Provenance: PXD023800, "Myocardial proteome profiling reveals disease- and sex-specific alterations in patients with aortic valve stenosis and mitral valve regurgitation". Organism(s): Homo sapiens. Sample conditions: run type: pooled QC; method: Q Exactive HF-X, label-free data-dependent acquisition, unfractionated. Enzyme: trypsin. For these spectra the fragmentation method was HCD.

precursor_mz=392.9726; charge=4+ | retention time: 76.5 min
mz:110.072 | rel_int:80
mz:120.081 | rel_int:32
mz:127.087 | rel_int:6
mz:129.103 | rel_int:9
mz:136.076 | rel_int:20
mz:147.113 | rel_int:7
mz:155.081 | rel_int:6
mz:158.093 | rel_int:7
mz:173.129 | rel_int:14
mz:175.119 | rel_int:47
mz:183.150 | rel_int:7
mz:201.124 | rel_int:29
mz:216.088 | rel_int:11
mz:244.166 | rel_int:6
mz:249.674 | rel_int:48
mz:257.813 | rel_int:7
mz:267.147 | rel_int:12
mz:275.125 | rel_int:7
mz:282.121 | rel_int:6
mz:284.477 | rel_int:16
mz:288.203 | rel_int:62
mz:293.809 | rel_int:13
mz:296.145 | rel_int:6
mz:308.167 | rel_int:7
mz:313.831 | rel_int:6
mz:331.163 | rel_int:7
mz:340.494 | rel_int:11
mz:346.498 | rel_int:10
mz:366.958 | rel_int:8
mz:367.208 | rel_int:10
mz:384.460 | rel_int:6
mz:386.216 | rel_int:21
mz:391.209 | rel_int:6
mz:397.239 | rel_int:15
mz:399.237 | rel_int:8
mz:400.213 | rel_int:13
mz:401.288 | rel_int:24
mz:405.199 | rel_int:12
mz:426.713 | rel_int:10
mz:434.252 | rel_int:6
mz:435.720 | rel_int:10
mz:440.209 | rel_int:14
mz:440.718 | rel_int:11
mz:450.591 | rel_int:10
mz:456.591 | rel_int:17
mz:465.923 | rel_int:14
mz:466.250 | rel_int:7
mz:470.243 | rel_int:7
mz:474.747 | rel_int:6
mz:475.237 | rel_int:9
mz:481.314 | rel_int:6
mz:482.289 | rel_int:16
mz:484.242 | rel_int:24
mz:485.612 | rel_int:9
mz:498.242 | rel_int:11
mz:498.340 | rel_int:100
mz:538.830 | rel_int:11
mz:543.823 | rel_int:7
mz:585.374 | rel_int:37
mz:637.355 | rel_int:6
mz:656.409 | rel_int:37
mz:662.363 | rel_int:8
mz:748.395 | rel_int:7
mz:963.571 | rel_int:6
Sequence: NPGSHLGLHASPLLR [0.99]
Chemical formula: C69H113N23O19 | Mass error: +1.9 ppm | Bond coverage: 11 of 14 | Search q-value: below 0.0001 | Stretches of unproven order: P2-G3, S4-H5, G7-L8
Peak assignments: 110.072 is imm(H); 127.087 is internal-PG-CO; 155.081 is internal-PG; 158.093 is y1-NH3; 175.119 is y1; 249.674 is y4++; 282.121 is internal-GSH; 288.203 is y2; 397.239 is y7++; 401.288 is y3; 434.252 is y12+++; 481.314 is y4-NH3; 482.289 is y9++; 484.242 is b10-NH3++; 485.612 is y14+++; 498.340 is y4; 538.830 is y10++; 585.374 is y5; 656.409 is y6; 963.571 is y9